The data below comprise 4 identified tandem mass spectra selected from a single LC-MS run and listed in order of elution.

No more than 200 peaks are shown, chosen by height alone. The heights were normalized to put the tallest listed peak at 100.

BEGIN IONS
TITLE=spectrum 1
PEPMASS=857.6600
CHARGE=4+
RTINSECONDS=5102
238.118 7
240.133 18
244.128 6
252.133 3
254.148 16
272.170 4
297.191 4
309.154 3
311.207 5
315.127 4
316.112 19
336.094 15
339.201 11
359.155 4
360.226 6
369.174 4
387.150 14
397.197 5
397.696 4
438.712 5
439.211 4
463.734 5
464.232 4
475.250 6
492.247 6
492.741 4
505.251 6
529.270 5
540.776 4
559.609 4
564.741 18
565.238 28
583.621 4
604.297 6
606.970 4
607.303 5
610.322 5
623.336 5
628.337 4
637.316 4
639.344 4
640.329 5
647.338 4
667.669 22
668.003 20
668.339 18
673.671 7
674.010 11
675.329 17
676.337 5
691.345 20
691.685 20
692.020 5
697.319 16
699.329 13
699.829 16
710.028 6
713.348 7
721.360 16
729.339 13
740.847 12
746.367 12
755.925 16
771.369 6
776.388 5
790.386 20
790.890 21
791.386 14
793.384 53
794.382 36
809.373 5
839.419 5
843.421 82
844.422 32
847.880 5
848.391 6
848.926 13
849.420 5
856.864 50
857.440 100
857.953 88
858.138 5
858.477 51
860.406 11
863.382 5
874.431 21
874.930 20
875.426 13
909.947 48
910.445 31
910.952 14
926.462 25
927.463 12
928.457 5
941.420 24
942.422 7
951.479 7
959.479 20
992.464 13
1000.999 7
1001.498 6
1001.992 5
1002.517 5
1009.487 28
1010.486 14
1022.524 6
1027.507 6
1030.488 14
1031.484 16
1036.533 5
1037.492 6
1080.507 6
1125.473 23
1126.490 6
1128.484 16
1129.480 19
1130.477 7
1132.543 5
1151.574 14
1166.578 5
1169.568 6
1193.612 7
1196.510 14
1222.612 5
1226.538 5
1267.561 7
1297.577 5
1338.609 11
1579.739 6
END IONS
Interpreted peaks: 360.23 [y4] | 475.25 [y5 +D] | 604.30 [y6 +E] | 675.33 [y7 +A] | 746.37 [y8 +A] | 843.42 [y9 +P] | 1125.47 [y11 +TT(+79.97)] | 1196.51 [y12 +A] | 1267.56 [y13 +A] | 1338.61 [y14 +A] | 316.11 [b3 +AED] | 387.15 [b4 +A] | 941.42 [b9] | 1166.58 [b11 +PK] | 740.85 [b14++ +QAD] | 1579.74 [b15 +V] | 790.39 [b15++] | 559.61 [b16+++ +P] | 874.43 [b17++ +A] | 909.95 [b18++ +A] | 606.97 [b18+++] | 959.48 [b19++ +V] | 673.67 [b20+++ +T] | 729.34 [y8-NH3] | 926.46 [y10-H3PO4] | 463.73 [y10-H3PO4++] | 1027.51 [y11-H3PO4] | 1169.57 [y13-H3PO4] | 1001.00 [b20-H2O++] | 1036.53 [b21-H2O++] | 1193.61 [b25-H2O++] | 359.16 [a4] | 240.13 [int. APA] | 244.13 [int. TAA] | 297.19 [int. PAK] | 339.20 [int. VPAA] | 369.17 [int. PAAE] | 639.34 [int. PKQADV] | 464.23 [y10-H3PO4++ 13C] | 607.30 [b18+++ 13C] | 674.01 [b20+++ 13C] | 676.34 [y7 13C] | 790.89 [b15++ 13C] | 791.39 [b15++ 13C2] | 844.42 [y9 13C] | 874.93 [b17++ 13C] | 875.43 [b17++ 13C2] | 910.45 [b18++ 13C] | 910.95 [b18++ 13C2] | 927.46 [y10-H3PO4 13C] | 942.42 [b9 13C] | 1001.50 [b20-H2O++ 13C] | 1001.99 [b20-H2O++ 13C2]
Top candidate: AEDAPAKEEPKQADVPAAVTAAAATT(+79.97)PAAEDAAAK
Chance of being right: 98%
Calculated monoisotopic mass: 3426.6192 Da | Backbone bonds with an ion: 21 of 34 | Order not shown by the fragments: A1-D3, P5-E9, P10-K11, Q12-D14, T25-T26, A32-K35

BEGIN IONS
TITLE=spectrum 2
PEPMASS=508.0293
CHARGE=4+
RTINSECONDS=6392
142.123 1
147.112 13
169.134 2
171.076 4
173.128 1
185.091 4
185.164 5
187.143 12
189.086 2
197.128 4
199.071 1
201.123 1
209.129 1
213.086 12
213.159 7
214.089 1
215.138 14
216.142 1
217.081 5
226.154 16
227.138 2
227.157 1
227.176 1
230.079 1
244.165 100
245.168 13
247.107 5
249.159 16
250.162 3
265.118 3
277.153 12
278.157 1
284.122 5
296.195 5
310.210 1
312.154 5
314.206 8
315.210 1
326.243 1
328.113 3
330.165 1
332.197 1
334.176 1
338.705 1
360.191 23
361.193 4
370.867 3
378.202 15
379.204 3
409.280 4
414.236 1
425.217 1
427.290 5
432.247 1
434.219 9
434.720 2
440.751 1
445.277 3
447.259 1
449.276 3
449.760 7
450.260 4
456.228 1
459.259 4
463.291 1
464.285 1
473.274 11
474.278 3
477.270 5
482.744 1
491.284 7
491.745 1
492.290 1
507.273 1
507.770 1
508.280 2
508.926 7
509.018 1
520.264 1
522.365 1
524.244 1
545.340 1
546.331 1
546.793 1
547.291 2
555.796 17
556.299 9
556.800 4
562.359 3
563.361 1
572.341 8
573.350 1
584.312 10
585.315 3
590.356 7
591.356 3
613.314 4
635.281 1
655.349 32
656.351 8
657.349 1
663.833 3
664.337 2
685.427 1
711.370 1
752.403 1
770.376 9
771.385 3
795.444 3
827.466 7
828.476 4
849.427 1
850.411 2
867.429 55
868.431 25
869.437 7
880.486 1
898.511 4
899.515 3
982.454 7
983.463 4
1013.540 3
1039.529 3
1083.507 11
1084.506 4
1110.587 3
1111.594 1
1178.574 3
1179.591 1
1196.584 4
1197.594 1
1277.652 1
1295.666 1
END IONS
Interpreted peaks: 147.11 [y1 +K] | 244.17 [y2 +P] | 215.14 [y5+++ +RKD] | 827.47 [y7 +PS] | 414.24 [y7++] | 898.51 [y8 +A] | 449.76 [y8++] | 1013.54 [y9 +D] | 1110.59 [y10 +P] | 555.80 [y10++] | 370.87 [y10+++] | 613.31 [y11++ +D] | 663.83 [y12++ +T] | 277.15 [b2 +LY] | 378.20 [b3 +T] | 491.28 [b4 +L] | 590.36 [b5 +V] | 226.15 [y2-H2O] | 227.14 [y2-NH3] | 880.49 [y8-H2O] | 440.75 [y8-H2O++] | 546.79 [y10-H2O++] | 547.29 [y10-NH3++] | 711.37 [y13-H2O++] | 360.19 [b3-H2O] | 473.27 [b4-H2O] | 572.34 [b5-H2O] | 685.43 [b6-H2O] | 249.16 [a2] | 463.29 [a4] | 562.36 [a5] | 185.09 [int. PS] | 185.16 [int. LV-CO] | 189.09 [int. TD-CO] | 199.07 [int. TD-H2O] | 213.09 [int. DP] | 213.16 [int. LV] | 217.08 [int. TD] | 247.11 [int. YT-H2O] | 265.12 [int. YT] | 284.12 [int. PDA] | 296.20 [int. TLV-H2O] | 312.15 [int. LTD-H2O] | 314.21 [int. TLV] | 326.24 [int. LVL] | 328.11 [int. DPD] | 330.17 [int. LTD] | 427.29 [int. TLVL] | 477.27 [int. YTLV] | 584.31 [int. PSRKD] | 214.09 [int. DP 13C] | 227.16 [y2-H2O 13C] | 245.17 [y2 13C] | 250.16 [a2 13C] | 278.16 [b2 13C] | 315.21 [int. TLV 13C] | 361.19 [b3-H2O 13C] | 379.20 [b3 13C] | 450.26 [y8++ 13C] | 474.28 [b4-H2O 13C] | 492.29 [b4 13C] | 556.30 [y10++ 13C] | 556.80 [y10++ 13C2] | 563.36 [a5 13C] | 573.35 [b5-H2O 13C] | 585.32 [int. PSRKD 13C] | 591.36 [b5 13C] | 664.34 [y12++ 13C] | 828.48 [y7 13C] | 899.52 [y8 13C] | 1111.59 [y10 13C]
Top candidate: LYTLVLTDPDAPSRKDPK
Chance of being right: 99%
Calculated monoisotopic mass: 2028.0892 Da | Backbone bonds with an ion: 13 of 17 | Order not shown by the fragments: L1-Y2, P12-S13, R14-D16

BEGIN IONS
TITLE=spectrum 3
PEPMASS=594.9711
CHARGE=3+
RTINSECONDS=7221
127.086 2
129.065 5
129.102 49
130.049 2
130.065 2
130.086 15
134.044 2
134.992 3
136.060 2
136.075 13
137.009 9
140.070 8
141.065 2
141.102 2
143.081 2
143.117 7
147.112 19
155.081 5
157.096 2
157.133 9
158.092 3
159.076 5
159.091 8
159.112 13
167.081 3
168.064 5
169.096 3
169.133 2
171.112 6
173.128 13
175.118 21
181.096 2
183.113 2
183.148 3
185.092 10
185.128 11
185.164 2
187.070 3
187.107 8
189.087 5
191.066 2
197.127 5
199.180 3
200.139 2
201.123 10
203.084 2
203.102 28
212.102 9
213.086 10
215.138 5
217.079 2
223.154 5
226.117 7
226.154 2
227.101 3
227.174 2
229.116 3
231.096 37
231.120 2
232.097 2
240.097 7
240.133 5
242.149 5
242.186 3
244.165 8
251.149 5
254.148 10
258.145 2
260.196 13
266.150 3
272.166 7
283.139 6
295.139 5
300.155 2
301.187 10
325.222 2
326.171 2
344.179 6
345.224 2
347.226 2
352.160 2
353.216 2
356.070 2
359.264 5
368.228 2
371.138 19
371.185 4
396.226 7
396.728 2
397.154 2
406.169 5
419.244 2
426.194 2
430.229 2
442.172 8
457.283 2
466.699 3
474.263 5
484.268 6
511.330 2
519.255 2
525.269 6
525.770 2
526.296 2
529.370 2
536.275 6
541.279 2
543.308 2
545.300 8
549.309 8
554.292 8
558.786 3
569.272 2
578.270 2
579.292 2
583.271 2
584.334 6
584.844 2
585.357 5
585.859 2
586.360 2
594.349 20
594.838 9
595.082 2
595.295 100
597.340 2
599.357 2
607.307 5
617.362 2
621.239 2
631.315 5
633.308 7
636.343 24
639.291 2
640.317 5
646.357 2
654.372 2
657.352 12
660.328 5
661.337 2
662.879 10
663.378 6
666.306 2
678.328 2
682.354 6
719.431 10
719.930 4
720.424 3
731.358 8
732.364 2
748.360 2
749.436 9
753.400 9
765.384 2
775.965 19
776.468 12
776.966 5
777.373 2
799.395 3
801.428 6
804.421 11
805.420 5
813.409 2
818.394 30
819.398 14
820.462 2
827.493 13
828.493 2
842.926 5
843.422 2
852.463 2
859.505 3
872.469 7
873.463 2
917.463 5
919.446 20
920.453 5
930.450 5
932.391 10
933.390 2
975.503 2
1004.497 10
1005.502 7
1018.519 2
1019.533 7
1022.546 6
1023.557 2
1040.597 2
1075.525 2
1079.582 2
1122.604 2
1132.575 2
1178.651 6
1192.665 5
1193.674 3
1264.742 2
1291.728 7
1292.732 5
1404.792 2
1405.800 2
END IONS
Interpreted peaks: 147.11 [y1 +K] | 244.17 [y2 +P] | 301.19 [y3 +G] | 430.23 [y4 +E] | 543.31 [y5 +L] | 657.35 [y6 +N] | 804.42 [y7 +F] | 919.45 [y8 +D] | 1018.52 [y9 +V] | 155.08 [b2 +GP] | 283.14 [b3 +Q] | 396.23 [b4 +I] | 554.29 [b6 +SA] | 765.38 [b8 +PN] | 129.10 [y1-H2O] | 130.09 [y1-NH3] | 226.15 [y2-H2O] | 536.28 [b6-H2O] | 748.36 [b8-NH3] | 127.09 [a2] | 368.23 [a4] | 526.30 [a6] | 805.42 [y7 13C] | 920.45 [y8 13C]
Top candidate: GPQISAPNVDFNLEGPK
Chance of being right: 90%
Calculated monoisotopic mass: 1781.8948 Da | Backbone bonds with an ion: 13 of 16 | Order not shown by the fragments: G1-P2, S5-A6, P7-N8
Further peaks fit a co-eluting peptide: VSLDVNHFAPDELTVK, 3+, precursor 595.31. Ions: 187.11 [b2] | 347.23 [y3] | 801.43 [y7] | 872.47 [y8] | 1019.53 [y9]

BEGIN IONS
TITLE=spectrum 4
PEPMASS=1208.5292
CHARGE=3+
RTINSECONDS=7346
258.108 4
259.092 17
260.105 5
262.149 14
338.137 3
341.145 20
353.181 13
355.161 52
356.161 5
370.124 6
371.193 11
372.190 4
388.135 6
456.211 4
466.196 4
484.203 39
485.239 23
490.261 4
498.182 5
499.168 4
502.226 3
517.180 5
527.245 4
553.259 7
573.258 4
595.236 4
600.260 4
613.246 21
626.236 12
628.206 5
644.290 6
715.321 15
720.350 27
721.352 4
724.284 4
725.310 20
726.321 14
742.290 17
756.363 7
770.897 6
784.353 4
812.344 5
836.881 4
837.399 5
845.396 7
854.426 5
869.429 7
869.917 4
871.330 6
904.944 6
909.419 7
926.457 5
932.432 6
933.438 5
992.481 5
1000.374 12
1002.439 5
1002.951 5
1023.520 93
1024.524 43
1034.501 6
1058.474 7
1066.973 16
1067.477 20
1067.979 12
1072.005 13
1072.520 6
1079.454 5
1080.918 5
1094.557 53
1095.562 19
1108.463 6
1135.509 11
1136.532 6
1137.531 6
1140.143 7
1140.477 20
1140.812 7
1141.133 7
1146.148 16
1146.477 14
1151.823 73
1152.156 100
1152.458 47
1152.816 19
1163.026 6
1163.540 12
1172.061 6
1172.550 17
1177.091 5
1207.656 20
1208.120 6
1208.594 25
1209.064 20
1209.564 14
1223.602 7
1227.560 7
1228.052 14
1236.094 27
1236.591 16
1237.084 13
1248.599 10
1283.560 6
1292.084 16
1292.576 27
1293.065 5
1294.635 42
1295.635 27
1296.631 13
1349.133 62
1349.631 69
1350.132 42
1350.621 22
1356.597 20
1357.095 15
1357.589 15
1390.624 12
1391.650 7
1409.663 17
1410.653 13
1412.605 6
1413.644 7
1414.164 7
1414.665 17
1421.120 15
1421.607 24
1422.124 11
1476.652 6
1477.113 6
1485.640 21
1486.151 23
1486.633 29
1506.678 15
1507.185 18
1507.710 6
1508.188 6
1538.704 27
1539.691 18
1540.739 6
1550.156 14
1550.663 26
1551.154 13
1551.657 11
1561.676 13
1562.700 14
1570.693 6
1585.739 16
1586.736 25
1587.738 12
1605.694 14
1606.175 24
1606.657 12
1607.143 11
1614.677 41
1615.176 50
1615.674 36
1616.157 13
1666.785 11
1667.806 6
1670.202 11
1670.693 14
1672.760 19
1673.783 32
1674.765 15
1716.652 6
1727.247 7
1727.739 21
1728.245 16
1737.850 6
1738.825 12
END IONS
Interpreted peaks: 485.24 [y4] | 600.26 [y5 +D] | 756.36 [y6 +R] | 926.46 [y8 +GI] | 1023.52 [y9 +P] | 1094.56 [y10 +A] | 1223.60 [y11 +E] | 1294.64 [y12 +A] | 1409.66 [y13 +D] | 1538.70 [y14 +E] | 1666.79 [y15 +K] | 1737.85 [y16 +A] | 869.43 [y16++] | 904.94 [y17++ +A] | 1163.03 [y21++] | 1227.56 [y22++ +E] | 1292.08 [y23++ +E] | 1356.60 [y24++ +E] | 1421.12 [y25++ +E] | 1485.64 [y26++ +E] | 1550.16 [y27++ +E] | 1614.68 [y28++ +E] | 1727.25 [y30++ +PQ] | 1151.82 [y30+++] | 1391.65 [y13-H2O] | 1283.56 [y23-NH3++] | 1412.61 [y25-NH3++] | 1476.65 [y26-H2O++] | 1477.11 [y26-NH3++] | 1605.69 [y28-H2O++] | 1606.18 [y28-NH3++] | 1670.20 [y29-NH3++] | 1152.46 [b10-H2O] | 1561.68 [b28-NH3++] | 355.16 [int. PQE] | 370.12 [int. EEE-H2O] | 388.14 [int. EEE] | 484.20 [int. PQEE] | 517.18 [int. EEEE] | 613.25 [int. PQEEE] | 742.29 [int. PQEEEE] | 356.16 [int. PQE 13C] | 1024.52 [y9 13C] | 1095.56 [y10 13C] | 1152.16 [y30+++ 13C] | 1228.05 [y22++ 13C] | 1292.58 [y23++ 13C] | 1295.64 [y12 13C] | 1296.63 [y12 13C2] | 1357.10 [y24++ 13C] | 1357.59 [y24++ 13C2] | 1486.15 [y26++ 13C] | 1550.66 [y27++ 13C] | 1551.15 [y27++ 13C2] | 1551.66 [y27++ 13C3] | 1615.18 [y28++ 13C] | 1615.67 [y28++ 13C2] | 1670.69 [y29-NH3++ 13C] | 1727.74 [y30++ 13C] | 1728.25 [y30++ 13C2]
Top candidate: GLPQEEEEEEEEEEEAAKEDAEAPGIRDHESL
Chance of being right: 99%
Calculated monoisotopic mass: 3622.5554 Da | Backbone bonds with an ion: 22 of 31 | Order not shown by the fragments: G1-L2, P3-Q4, G25-I26, H29-L32

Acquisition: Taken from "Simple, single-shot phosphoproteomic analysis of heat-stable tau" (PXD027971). Organisms in this study: Macaca mulatta and Rattus norvegicus. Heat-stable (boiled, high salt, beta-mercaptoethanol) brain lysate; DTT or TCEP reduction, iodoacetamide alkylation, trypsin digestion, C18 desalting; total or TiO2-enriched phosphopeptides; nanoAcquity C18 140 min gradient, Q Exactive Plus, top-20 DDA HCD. Experimental condition: material: dorsolateral prefrontal cortex; time: 25.3 years of age; age group: aged; extract: heat-stable fraction, total lysate (unenriched). Proteolytic enzyme: trypsin.